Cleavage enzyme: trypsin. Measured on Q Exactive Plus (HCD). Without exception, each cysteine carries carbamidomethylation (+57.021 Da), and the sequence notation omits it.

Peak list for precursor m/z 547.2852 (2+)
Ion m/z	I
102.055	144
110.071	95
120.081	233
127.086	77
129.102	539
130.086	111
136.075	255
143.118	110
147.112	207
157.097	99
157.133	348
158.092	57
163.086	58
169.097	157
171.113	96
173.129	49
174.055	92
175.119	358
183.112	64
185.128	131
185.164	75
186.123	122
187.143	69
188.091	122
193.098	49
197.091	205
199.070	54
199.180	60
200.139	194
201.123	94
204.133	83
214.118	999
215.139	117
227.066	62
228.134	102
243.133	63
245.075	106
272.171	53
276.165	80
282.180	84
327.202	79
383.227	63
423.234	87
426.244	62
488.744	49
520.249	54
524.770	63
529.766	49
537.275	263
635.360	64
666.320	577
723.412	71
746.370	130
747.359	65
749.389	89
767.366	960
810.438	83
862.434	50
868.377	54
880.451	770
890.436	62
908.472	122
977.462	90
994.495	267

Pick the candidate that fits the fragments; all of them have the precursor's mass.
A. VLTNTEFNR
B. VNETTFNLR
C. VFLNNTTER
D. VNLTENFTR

The answer is D.

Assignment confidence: very strong
Marked peaks: E immonium 102.055, F immonium 120.081, y1-NH3 158.092, y1 175.119, a2 186.123, internal-LT-CO 187.143, b2-NH3 197.091, internal-NL-CO 200.139, b2 214.118, internal-LT 215.139, internal-NL 228.134, y2 276.165, b3 327.202, y3 423.234, y8-H2O(2+) 488.744, y4-NH3 520.249, y4 537.275, y5 666.320, y6 767.366, y7-H2O 862.434, y7 880.451, y8-NH3 977.462, y8 994.495